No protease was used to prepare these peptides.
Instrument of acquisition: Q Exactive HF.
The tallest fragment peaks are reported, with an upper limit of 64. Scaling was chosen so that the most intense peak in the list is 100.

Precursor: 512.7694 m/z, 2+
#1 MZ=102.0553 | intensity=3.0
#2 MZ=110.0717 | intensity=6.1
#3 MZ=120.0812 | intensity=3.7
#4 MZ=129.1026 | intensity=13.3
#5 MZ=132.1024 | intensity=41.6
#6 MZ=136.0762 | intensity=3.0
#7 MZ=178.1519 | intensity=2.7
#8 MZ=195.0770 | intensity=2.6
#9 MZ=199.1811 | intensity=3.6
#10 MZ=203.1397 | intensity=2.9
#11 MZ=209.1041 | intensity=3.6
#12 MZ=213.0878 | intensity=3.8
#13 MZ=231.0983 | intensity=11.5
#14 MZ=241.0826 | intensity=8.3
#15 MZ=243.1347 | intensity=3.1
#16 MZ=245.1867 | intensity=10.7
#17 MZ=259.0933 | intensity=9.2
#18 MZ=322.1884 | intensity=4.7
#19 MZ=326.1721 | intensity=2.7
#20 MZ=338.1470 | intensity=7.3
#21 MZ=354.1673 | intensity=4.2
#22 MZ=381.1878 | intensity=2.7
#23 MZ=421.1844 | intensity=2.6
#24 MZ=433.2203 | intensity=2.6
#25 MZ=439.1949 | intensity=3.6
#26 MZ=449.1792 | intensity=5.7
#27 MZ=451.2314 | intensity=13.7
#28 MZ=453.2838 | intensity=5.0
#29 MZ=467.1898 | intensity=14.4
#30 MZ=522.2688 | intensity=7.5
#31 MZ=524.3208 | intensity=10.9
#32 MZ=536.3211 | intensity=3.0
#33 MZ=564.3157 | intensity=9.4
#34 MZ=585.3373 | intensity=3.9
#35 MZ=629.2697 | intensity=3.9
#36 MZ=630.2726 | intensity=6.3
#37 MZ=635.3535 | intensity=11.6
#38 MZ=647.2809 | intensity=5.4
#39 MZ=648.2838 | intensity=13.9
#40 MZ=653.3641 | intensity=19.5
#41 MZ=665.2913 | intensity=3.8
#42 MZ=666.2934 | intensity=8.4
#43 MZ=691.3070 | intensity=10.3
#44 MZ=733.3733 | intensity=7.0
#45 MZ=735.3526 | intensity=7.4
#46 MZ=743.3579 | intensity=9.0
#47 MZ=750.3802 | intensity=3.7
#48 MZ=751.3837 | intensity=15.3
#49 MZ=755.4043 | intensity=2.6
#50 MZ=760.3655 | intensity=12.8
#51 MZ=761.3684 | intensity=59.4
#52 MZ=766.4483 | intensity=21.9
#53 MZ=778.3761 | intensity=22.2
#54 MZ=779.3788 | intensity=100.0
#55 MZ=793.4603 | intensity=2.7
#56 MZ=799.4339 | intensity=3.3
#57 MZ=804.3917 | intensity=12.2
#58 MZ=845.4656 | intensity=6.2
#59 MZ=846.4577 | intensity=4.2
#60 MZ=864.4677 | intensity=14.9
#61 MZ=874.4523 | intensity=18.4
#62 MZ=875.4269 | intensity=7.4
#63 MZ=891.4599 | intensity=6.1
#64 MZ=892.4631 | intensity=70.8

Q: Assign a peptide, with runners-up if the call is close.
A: EEIEAHIAL (0.99)

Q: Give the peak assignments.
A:
102.0553  a_1
110.0717  Imm-H
132.1024  y_1
203.1397  y_2
231.0983  a_2
241.0826  b_2-H2O
259.0933  b_2
322.1884  internal-AHI
338.1470  internal-EAH
354.1673  b_3-H2O
451.2314  internal-IEAH
453.2838  y_4
524.3208  y_5
635.3535  y_6-H2O
653.3641  y_6
691.3070  b_6-H2O
766.4483  y_7
804.3917  b_7-H2O
875.4269  b_8-H2O
Apparently also in the isolation window: EEAHPTLII [z=2] - y_2 245.1867, b_4 467.1898, b_6 665.2913, b_7 778.3761, b_8 891.4599